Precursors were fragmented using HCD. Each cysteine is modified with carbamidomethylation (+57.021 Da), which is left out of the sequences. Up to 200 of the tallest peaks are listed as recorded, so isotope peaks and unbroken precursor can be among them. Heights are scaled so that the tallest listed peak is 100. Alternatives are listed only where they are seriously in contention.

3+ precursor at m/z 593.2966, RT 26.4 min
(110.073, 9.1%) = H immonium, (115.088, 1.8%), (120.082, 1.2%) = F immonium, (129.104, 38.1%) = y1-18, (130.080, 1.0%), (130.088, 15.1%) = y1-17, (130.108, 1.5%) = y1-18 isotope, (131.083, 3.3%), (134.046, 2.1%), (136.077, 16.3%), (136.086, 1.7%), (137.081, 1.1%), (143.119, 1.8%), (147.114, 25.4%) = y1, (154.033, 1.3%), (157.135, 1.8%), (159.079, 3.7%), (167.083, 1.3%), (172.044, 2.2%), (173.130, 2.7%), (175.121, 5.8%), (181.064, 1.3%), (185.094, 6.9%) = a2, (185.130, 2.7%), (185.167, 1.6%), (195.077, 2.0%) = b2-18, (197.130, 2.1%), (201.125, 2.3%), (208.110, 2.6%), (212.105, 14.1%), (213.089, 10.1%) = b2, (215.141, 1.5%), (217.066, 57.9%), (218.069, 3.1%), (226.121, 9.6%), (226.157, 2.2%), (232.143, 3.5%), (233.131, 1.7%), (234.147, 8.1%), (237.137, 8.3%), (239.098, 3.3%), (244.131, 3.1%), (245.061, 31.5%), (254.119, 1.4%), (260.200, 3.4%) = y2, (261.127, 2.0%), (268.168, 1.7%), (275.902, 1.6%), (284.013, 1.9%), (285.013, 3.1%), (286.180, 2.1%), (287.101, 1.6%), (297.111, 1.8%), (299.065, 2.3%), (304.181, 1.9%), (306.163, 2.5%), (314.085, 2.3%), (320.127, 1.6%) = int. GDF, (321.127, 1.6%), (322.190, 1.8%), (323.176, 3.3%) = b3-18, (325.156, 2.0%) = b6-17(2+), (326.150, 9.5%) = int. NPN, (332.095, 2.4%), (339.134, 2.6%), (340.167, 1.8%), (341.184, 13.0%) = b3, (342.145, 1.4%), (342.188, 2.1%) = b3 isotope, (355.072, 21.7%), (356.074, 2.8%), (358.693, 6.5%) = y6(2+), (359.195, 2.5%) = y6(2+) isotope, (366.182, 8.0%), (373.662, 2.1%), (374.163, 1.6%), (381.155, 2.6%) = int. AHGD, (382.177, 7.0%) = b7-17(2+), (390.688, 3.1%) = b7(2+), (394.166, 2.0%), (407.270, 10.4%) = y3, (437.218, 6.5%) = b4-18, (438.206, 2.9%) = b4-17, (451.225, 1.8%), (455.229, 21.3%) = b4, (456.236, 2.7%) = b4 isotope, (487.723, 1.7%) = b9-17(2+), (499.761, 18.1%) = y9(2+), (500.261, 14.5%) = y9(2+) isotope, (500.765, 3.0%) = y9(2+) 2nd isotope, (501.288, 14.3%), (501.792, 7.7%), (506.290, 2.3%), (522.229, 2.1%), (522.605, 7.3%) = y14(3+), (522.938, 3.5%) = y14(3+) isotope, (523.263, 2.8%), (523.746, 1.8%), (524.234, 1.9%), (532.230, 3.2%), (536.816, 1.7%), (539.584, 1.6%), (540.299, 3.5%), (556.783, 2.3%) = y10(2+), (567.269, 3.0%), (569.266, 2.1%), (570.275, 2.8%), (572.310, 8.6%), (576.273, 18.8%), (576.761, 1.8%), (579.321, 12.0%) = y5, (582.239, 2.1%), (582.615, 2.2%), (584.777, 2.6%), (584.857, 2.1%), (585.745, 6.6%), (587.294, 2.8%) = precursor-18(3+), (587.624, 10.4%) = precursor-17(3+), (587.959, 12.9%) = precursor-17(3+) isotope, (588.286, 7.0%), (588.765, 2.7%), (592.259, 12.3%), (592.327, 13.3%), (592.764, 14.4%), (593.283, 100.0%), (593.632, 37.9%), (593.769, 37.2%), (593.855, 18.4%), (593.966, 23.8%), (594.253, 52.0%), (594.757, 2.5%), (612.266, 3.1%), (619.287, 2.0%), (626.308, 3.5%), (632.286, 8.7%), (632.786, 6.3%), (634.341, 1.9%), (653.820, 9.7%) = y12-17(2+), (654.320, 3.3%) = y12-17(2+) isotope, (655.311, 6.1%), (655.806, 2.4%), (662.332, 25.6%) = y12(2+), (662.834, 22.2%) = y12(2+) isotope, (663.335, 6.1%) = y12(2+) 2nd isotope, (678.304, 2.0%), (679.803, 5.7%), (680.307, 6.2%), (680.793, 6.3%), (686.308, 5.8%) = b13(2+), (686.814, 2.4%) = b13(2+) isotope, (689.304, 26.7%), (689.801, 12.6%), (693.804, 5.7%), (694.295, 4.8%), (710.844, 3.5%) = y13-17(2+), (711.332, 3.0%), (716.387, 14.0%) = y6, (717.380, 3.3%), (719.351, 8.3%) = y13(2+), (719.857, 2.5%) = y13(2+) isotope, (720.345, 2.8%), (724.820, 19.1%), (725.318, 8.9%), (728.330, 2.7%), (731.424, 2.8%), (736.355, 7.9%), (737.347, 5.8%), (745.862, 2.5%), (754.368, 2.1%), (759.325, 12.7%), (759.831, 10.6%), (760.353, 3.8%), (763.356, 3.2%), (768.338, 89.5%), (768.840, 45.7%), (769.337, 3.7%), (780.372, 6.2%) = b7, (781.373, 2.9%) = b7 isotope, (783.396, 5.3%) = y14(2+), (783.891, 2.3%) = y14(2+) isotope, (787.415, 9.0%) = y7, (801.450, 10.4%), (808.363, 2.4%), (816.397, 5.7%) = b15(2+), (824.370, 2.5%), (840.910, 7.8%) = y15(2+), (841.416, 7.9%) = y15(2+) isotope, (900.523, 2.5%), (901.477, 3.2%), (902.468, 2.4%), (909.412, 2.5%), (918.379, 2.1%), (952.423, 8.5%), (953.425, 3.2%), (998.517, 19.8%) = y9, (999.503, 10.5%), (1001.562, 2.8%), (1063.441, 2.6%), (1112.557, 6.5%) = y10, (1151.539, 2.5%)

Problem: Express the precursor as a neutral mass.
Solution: The value is 1776.868 Da, the product of (m/z − 1.00728) and 3.

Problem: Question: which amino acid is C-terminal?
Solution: Lysine, K.

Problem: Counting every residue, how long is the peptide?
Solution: Residues: 16.

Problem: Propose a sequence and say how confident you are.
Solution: PDKNPNNPNAHGDFLK
Probability: 0.99